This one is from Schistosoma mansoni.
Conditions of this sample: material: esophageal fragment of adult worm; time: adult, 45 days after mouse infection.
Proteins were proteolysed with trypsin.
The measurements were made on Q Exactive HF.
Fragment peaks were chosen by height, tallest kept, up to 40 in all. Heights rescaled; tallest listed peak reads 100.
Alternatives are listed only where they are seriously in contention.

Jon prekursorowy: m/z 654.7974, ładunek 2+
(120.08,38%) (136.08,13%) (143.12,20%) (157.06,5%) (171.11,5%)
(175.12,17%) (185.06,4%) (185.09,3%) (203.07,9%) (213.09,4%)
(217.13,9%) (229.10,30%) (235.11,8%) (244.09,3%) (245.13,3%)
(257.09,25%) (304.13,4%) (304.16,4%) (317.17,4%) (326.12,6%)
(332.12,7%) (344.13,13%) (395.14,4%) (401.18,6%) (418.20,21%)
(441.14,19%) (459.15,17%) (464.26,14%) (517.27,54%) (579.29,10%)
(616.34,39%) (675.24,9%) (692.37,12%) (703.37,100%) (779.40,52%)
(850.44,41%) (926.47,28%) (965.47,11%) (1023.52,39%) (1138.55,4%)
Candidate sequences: {"C[Pyro-carbamidomethyl]LSDFSVVNER": "75%", "something unlisted": "25%"}
Annotated peaks:
m/z 120.08: immonium F
m/z 175.12: y1
m/z 185.06: int(SD-H2O)
m/z 203.07: int(SD)
m/z 229.10: a2
m/z 235.11: int(FS)
m/z 244.09: int(NE)
m/z 257.09: b2
m/z 304.16: y2
m/z 326.12: b3-H2O
m/z 344.13: b3
m/z 401.18: y3-NH3
m/z 418.20: y3
m/z 441.14: b4-H2O
m/z 459.15: b4
m/z 517.27: y4
m/z 616.34: y5
m/z 675.24: b6-H2O
m/z 703.37: y6
m/z 850.44: y7
m/z 965.47: y8